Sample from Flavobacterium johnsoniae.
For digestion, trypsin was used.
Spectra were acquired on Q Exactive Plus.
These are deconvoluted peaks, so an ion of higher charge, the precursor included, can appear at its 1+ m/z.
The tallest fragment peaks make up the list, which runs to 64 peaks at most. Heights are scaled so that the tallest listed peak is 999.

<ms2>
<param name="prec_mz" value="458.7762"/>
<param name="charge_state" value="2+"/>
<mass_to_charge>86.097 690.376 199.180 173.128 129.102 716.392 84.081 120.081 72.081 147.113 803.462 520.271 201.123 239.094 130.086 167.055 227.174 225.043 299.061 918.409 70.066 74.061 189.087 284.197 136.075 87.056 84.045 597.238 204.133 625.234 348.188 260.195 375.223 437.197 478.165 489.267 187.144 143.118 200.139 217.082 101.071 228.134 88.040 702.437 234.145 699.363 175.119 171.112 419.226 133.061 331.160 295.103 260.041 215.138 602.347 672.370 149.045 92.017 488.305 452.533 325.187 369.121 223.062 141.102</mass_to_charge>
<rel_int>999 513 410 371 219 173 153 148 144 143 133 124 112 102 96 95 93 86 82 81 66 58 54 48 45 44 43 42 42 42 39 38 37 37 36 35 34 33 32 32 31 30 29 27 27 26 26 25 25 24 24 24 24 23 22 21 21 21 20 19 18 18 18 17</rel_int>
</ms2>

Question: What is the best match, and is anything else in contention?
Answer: {"ILGLTANSK": "99%"}

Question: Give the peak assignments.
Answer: 147.113 y1, 234.145 y2, 348.188 y3, 419.226 y4, 520.271 y5, 690.376 y7, 803.462 y8, 227.174 b2, 284.197 b3, 129.102 y1-18, 130.086 y1-17, 331.160 y3-17, 672.370 y7-18, 199.180 a2, 143.118 int LG-28, 171.112 int LG, 187.144 int LT-28, 215.138 int LT, 74.061 immonium T, 84.081 immonium K-17, 86.097 immonium L/I, 87.056 immonium N

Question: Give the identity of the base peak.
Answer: m/z 86.097 is labelled immonium L/I, which refers to the immonium ion of leucine or isoleucine.